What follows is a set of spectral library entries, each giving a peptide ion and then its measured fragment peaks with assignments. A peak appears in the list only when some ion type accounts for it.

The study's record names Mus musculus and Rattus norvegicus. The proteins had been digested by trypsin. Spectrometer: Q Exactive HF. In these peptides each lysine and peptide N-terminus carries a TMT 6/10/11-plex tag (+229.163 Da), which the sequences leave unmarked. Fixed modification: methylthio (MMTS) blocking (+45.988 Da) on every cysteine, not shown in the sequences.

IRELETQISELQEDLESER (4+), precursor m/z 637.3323
158.092 = 10 [y(1)-NH3]
175.118 = 34 [y(1)]
189.086 = 10 [internal-SE-CO]
199.070 = 10 [internal-SE-H2O]
201.122 = 16 [internal-IS]
215.138 = 9 [internal-EL-CO]
217.081 = 18 [internal-SE]
225.122 = 6 [internal-EL-H2O]
227.064 = 6 [internal-ED-H2O]
229.117 = 6 [internal-DL]
230.169 = 38 [whole tag]
243.133 = 8 [internal-EL]
245.075 = 8 [internal-ED]
315.257 = 6 [a(1)]
343.252 = 12 [b(1)]
391.191 = 33 [y(3)]
435.762 = 11 [b(5) 2+]
486.290 = 12 [b(6) 2+]
494.220 = 8 [y(8)-H2O 2+]
502.223 = 8 [y(4)-H2O]
520.233 = 30 [y(4)]
541.311 = 6 [b(7)-H2O 2+]
550.316 = 60 [b(7) 2+]
606.859 = 30 [b(8) 2+]
611.369 = 9 [b(3)-NH3]
633.316 = 42 [y(5)]
641.369 = 40 [b(9)-H2O 2+]
650.374 = 24 [b(9) 2+]
650.874 = 26 [b(9) 2+ 13C]
705.890 = 28 [b(10)-H2O 2+]
714.895 = 100 [b(10) 2+]
748.342 = 34 [y(6)]
771.437 = 18 [b(11) 2+]
835.465 = 11 [b(12) 2+]
853.494 = 7 [b(5)-NH3]
877.384 = 43 [y(7)]
957.500 = 6 [b(14) 2+]
958.002 = 8 [b(14) 2+ 13C]
971.571 = 6 [b(6)]
988.414 = 13 [y(8)-NH3]
1005.440 = 11 [y(8)]
1099.627 = 10 [b(7)]
Conf.: very high, 99%

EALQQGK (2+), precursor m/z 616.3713
230.169 = 100 [whole tag]
331.216 = 30 [a(1)]
359.210 = 56 [b(1)]
376.273 = 11 [y(1)]
402.252 = 14 [a(2)]
430.247 = 34 [b(2)]
433.295 = 22 [y(2)]
515.336 = 5 [a(3)]
543.331 = 18 [b(3)]
561.354 = 17 [y(3)]
607.859 = 5 [prec-NH3 2+]
671.387 = 19 [b(4)]
689.410 = 15 [y(4)]
799.450 = 4 [b(5)]
802.493 = 11 [y(5)]
873.530 = 15 [y(6)]
Conf.: very high, 99%

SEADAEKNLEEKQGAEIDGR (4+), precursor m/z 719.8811
158.091 = 12 [y(1)-NH3]
175.118 = 11 [y(1)]
215.112 = 6 [y(2)-NH3]
230.169 = 72 [whole tag]
232.139 = 100 [y(2)]
258.106 = 2 [internal-ADA]
289.205 = 7 [a(1)]
317.200 = 9 [b(1)]
418.246 = 3 [a(2)]
446.241 = 10 [b(2)]
460.252 = 9 [y(4)]
489.283 = 5 [a(3)]
517.281 = 9 [b(3)]
601.835 = 4 [y(9) 2+]
632.305 = 34 [b(4)]
652.343 = 3 [b(8) 2+]
703.339 = 5 [b(5)]
708.888 = 2 [b(9) 2+]
715.378 = 6 [prec-H2O 4+]
715.626 = 5 [prec-NH3 4+]
715.876 = 8 [prec-NH3 4+ 13C]
717.347 = 5 [y(7)]
749.073 = 24 [y(16) 3+]
773.409 = 5 [b(10) 2+]
806.423 = 7 [b(16) 3+]
832.380 = 5 [b(6)]
837.928 = 2 [b(11) 2+]
882.463 = 44 [b(18) 3+]
1008.040 = 4 [b(12)-NH3 2+]
Conf.: very high, 99%

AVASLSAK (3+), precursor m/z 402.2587
141.065 = 2 [internal-AS-H2O]
159.076 = 5 [internal-AS]
173.128 = 6 [internal-SL-CO]
183.112 = 2 [internal-SL-H2O]
201.123 = 2 [internal-SL]
230.169 = 100 [whole tag]
273.211 = 29 [a(1)]
301.206 = 72 [b(1)]
359.247 = 2 [y(1)-NH3]
372.279 = 23 [a(2)]
376.274 = 92 [y(1)]
400.273 = 73 [b(2)]
443.316 = 8 [a(3)]
447.310 = 64 [y(2)]
471.310 = 65 [b(3)]
516.331 = 5 [y(3)-H2O]
530.348 = 14 [a(4)]
534.342 = 71 [y(3)]
540.332 = 49 [b(4)-H2O]
558.342 = 86 [b(4)]
643.432 = 5 [a(5)]
653.415 = 5 [b(5)-H2O]
671.429 = 13 [b(5)]
740.447 = 6 [b(6)-H2O]
Conf.: very high, 99%